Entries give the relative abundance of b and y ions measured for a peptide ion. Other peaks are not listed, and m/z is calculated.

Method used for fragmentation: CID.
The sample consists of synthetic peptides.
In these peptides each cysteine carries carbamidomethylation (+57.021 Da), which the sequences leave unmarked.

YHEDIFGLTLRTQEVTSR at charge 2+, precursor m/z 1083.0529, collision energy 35
301.130  0.6 "b2";
363.199  1.6 "y3";
430.172  5.4 "b3";
462.267  14.6 "y4";
538.756  1.6 "b9^2+";
545.199  7.4 "b4";
545.304  7.4 "y9^2+";
591.310  3.5 "y5";
595.298  1.3 "b10^2+";
652.370  1.2 "y11^2+";
658.283  7.6 "b5";
673.349  1.2 "b11^2+";
680.881  1.6 "y12^2+";
719.368  2.9 "y6";
754.415  3.5 "y13^2+";
787.902  1.3 "b13^2+";
805.352  6.9 "b6";
810.957  100.0 "y14^2+";
820.416  15.1 "y7";
852.423  3.5 "b14^2+";
862.373  7.1 "b7";
868.471  37.1 "y15^2+";
901.957  6.2 "b15^2+";
932.992  4.9 "y16^2+";
952.481  2.6 "b16^2+";
975.457  9.7 "b8";
976.517  9.0 "y8";
1001.521  10.2 "y17^2+";
1076.505  1.5 "b9";
1089.601  0.7 "y9";
1189.589  2.0 "b10";
1190.649  3.3 "y10";
1303.733  2.4 "y11";
1345.690  7.5 "b11";
1360.754  3.3 "y12";
1446.738  3.7 "b12";
1507.823  2.1 "y13";
1574.796  2.6 "b13";
1620.907  2.7 "y14";
1703.839  15.5 "b14";
1735.934  0.7 "y15";
1802.907  2.1 "b15";
1864.976  0.2 "y16";
1903.955  0.2 "b16";
1990.987  1.6 "b17"

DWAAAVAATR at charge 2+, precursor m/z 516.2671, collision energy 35
175.119  6.1 "y1";
259.158  3.2 "y5^2+";
276.167  22.7 "y2";
302.114  52.7 "b2";
330.195  3.6 "y7^2+";
347.204  55.6 "y3";
365.714  1.2 "y8^2+";
373.151  44.0 "b3";
418.241  75.1 "y4";
444.188  53.1 "b4";
458.754  1.6 "y9^2+";
517.309  0.1 "y5";
588.346  68.8 "y6";
614.293  63.7 "b6";
659.383  65.9 "y7";
685.330  50.8 "b7";
730.421  100.0 "y8";
756.367  26.8 "b8";
857.415  8.0 "b9"

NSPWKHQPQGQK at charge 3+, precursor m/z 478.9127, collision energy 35
147.113  0.4 "y1";
202.082  5.6 "b2";
275.171  0.2 "y2";
279.156  3.0 "y5^2+";
299.135  0.4 "b3";
307.158  0.1 "b5^2+";
332.193  1.1 "y3";
343.185  1.1 "y6^2+";
375.688  1.1 "b6^2+";
439.717  12.9 "b7^2+";
460.251  1.5 "y4";
485.214  0.1 "b4";
552.273  0.5 "b9^2+";
557.304  15.0 "y5";
568.802  2.9 "y9^2+";
580.783  0.7 "b10^2+";
613.309  0.4 "b5";
617.328  100.0 "y10^2+";
644.813  3.1 "b11^2+";
660.844  4.3 "y11^2+";
685.363  1.1 "y6";
750.368  0.9 "b6";
822.422  1.0 "y7";
878.427  0.7 "b7";
950.517  0.2 "y8";
975.480  0.1 "b8";
1103.538  0.1 "b9";
1160.560  0.1 "b10"

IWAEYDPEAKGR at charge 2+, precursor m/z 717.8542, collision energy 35
232.140  2.3 "y2";
300.171  15.7 "b2";
329.188  2.1 "y6^2+";
360.235  2.7 "y3";
371.208  8.5 "b3";
386.701  0.8 "y7^2+";
431.272  8.6 "y4";
468.233  3.7 "y8^2+";
500.250  8.5 "b4";
532.754  5.3 "y9^2+";
560.315  2.8 "y5";
568.273  25.4 "y10^2+";
602.288  1.1 "b10^2+";
630.798  1.2 "b11^2+";
657.368  100.0 "y6";
661.312  37.4 "y11^2+";
663.314  6.4 "b5";
772.395  25.6 "y7";
778.341  23.7 "b6";
875.393  0.8 "b7";
935.458  32.5 "y8";
1004.436  3.9 "b8";
1064.501  19.3 "y9";
1075.473  2.9 "b9";
1135.538  50.9 "y10";
1203.568  2.0 "b10";
1260.589  1.2 "b11";
1321.617  0.9 "y11"

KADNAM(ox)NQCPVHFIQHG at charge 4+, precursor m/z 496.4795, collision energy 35
158.087  0.2 "b3^2+";
171.082  1.8 "y3^2+";
200.139  1.5 "b2";
213.098  2.3 "y2";
215.108  0.7 "b4^2+";
250.627  4.0 "b5^2+";
301.158  3.7 "y5^2+";
312.168  4.9 "y8^3+";
324.145  33.5 "b6^2+";
341.157  3.8 "y3";
365.512  6.0 "y9^3+";
369.688  4.8 "y6^2+";
381.166  18.0 "b7^2+";
408.198  8.9 "y10^3+";
419.222  3.3 "y7^2+";
429.209  15.9 "b4";
445.195  48.7 "b8^2+";
446.212  37.4 "y11^3+";
454.241  7.7 "y4";
461.536  7.8 "b12^3+";
467.748  94.1 "y8^2+";
500.246  14.2 "b5";
510.559  3.4 "b13^3+";
518.903  15.1 "y13^3+";
525.211  7.5 "b9^2+";
547.764  75.1 "y9^2+";
548.254  82.0 "b14^3+";
556.917  2.6 "y14^3+";
590.940  2.9 "b15^3+";
595.259  4.2 "y15^3+";
601.309  7.6 "y5";
611.793  18.0 "y10^2+";
623.271  8.2 "b11^2+";
636.626  8.8 "b16^3+";
647.282  14.1 "b6";
668.814  100.0 "y11^2+";
691.801  2.4 "b12^2+";
738.368  1.5 "y6";
742.332  6.0 "y12^2+";
761.325  4.1 "b7";
765.335  4.9 "b13^2+";
821.877  1.0 "b14^2+";
837.437  0.4 "y7";
889.383  1.4 "b8";
892.386  0.5 "y15^2+";
934.489  0.4 "y8";
954.436  0.1 "b16^2+";
1049.414  0.1 "b9";
1094.520  0.2 "y9";
1382.594  0.1 "b12"

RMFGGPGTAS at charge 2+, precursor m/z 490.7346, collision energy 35
177.087  5.1 "y2";
275.134  0.1 "b5^2+";
278.135  1.7 "y3";
288.149  3.5 "b2";
335.156  0.2 "y4";
352.171  1.2 "b7^2+";
402.695  20.0 "b8^2+";
432.209  9.1 "y5";
435.217  6.4 "b3";
438.213  100.0 "b9^2+";
546.252  4.2 "y7";
549.260  8.8 "b5";
646.313  0.7 "b6";
693.320  2.9 "y8";
703.334  4.8 "b7";
804.382  20.3 "b8";
875.419  3.9 "b9"

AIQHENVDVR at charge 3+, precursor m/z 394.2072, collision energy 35
137.597  0.1 "y2^2+";
175.119  2.0 "y1";
185.128  18.3 "b2";
195.111  0.7 "y3^2+";
244.645  2.3 "y4^2+";
274.187  9.5 "y2";
290.148  0.7 "b5^2+";
301.666  0.3 "y5^2+";
313.187  1.1 "b3";
347.169  4.6 "b6^2+";
366.188  1.7 "y6^2+";
389.214  22.4 "y3";
396.704  0.2 "b7^2+";
434.717  6.2 "y7^2+";
450.246  1.0 "b4";
454.217  3.4 "b8^2+";
488.283  3.7 "y4";
498.746  100.0 "y8^2+";
555.289  3.8 "y9^2+";
579.289  0.7 "b5";
602.326  0.9 "y5";
693.331  3.0 "b6";
731.368  0.5 "y6";
792.400  0.2 "b7";
868.427  0.1 "y7";
907.427  0.1 "b8"

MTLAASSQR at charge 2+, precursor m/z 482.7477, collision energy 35
175.119  3.8 "y1";
233.095  27.1 "b2";
239.124  0.1 "y4^2+";
274.643  0.3 "y5^2+";
303.178  6.2 "y2";
310.162  0.5 "y6^2+";
346.180  14.3 "b3";
366.704  26.3 "y7^2+";
390.210  26.8 "y3";
417.217  41.7 "b4";
417.227  41.7 "y8^2+";
477.242  52.5 "y4";
488.254  5.3 "b5";
548.279  100.0 "y5";
575.286  8.0 "b6";
619.316  81.2 "y6";
662.318  2.1 "b7";
732.400  90.2 "y7";
790.376  3.3 "b8";
833.448  14.8 "y8"